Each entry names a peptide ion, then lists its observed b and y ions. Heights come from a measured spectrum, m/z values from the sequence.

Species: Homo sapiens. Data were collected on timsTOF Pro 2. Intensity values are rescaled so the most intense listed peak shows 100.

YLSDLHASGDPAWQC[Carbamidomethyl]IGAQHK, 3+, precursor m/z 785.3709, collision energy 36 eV
(277.155, 46) <b2>;
(364.187, 31) <b3>;
(471.235, 44) <y8²⁺>;
(530.241, 44) <b10²⁺>;
(540.289, 61) <y5>;
(564.274, 88) <y9²⁺>;
(578.767, 44) <b11²⁺>;
(614.286, 31) <b12²⁺>;
(648.319, 98) <y11²⁺>;
(653.373, 70) <y6>;
(729.357, 35) <b6>;
(800.394, 16) <b7>;
(813.378, 42) <y15²⁺>;
(813.404, 50) <y7>;
(851.370, 60) <b15²⁺>;
(881.908, 12) <y16²⁺>;
(887.426, 45) <b8>;
(907.912, 41) <b16²⁺>;
(938.450, 45) <y17²⁺>;
(941.462, 100) <y8>;
(944.447, 43) <b9>;
(1039.479, 34) <y19²⁺>;
(1059.474, 39) <b10>;
(1096.021, 42) <y20²⁺>;
(1127.542, 31) <y9>;
(1227.564, 32) <b12>;
(1295.631, 40) <y11>;
(1413.643, 28) <b13>

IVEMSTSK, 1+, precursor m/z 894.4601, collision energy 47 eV
(335.193, 79) <y3>;
(342.202, 67) <b3>;
(422.225, 65) <y4>;
(473.243, 53) <b4>;
(553.265, 58) <y5>;
(560.275, 60) <b5>;
(682.308, 79) <y6>;
(781.376, 100) <y7>

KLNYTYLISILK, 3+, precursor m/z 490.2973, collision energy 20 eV
(460.313, 100) <y4>;
(475.800, 94) <y8²⁺>;
(573.397, 60) <y5>;
(620.340, 57) <b5>;
(686.481, 64) <y6>;
(783.404, 50) <b6>;
(849.544, 32) <y7>;
(896.488, 40) <b7>

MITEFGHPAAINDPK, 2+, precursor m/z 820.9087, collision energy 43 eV
(244.166, 57) <y2>;
(346.180, 84) <b3>;
(473.235, 93) <y4>;
(679.312, 40) <b6>;
(728.394, 66) <y7>;
(816.371, 100) <b7>;
(825.446, 68) <y8>;
(962.505, 59) <y9>;
(984.461, 98) <b9>;
(1019.527, 53) <y10>;
(1166.595, 52) <y11>;
(1295.638, 43) <y12>;
(1397.652, 60) <b13>

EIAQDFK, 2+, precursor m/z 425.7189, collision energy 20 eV
(243.134, 7) <b2>;
(294.181, 12) <y2>;
(314.171, 6) <b3>;
(409.208, 30) <y3>;
(442.230, 5) <b4>;
(537.267, 39) <y4>;
(557.257, 7) <b5>;
(608.304, 100) <y5>;
(721.388, 5) <y6>

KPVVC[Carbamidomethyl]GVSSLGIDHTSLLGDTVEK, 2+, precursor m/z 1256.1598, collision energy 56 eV
(424.292, 82) <b4>;
(476.271, 88) <y4>;
(584.323, 100) <b5>;
(648.320, 52) <y6>;
(740.412, 98) <b7>;
(761.404, 28) <y7>;
(1199.627, 74) <y11>;
(1312.693, 68) <b13>;
(1314.654, 84) <y12>

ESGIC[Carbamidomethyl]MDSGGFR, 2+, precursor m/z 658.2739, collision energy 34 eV
(274.103, 20) <b3>;
(436.230, 22) <y4>;
(523.262, 35) <y5>;
(547.218, 33) <b5>;
(638.289, 56) <y6>;
(769.330, 25) <y7>;
(793.286, 30) <b7>;
(929.360, 100) <y8>;
(1042.444, 32) <y9>;
(1099.466, 25) <y10>;
(1186.498, 8) <y11>

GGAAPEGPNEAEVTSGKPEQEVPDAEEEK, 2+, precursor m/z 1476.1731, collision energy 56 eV
(720.305, 79) <y6>;
(751.337, 90) <b9>;
(817.357, 100) <y7>;
(880.380, 33) <b10>;
(916.426, 75) <y8>

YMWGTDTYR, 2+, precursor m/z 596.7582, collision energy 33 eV
(338.182, 100) <y2>;
(439.230, 30) <y3>;
(538.212, 41) <b4>;
(554.257, 79) <y4>;
(655.305, 67) <y5>;
(712.326, 56) <y6>;
(898.405, 66) <y7>;
(1029.446, 25) <y8>

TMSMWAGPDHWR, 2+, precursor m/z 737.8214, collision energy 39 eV
(361.198, 41) <y2>;
(451.168, 53) <b4>;
(498.257, 60) <y3>;
(637.247, 39) <b5>;
(710.337, 33) <y5>;
(767.358, 100) <y6>;
(838.395, 59) <y7>;
(977.386, 25) <b9>;
(1024.475, 40) <y8>;
(1155.515, 23) <y9>;
(1242.547, 18) <y10>

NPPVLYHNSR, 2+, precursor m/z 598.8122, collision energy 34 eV
(376.194, 56) <y3>;
(676.316, 100) <y5>;
(789.400, 79) <y6>;
(888.469, 30) <y7>;
(985.521, 45) <y8>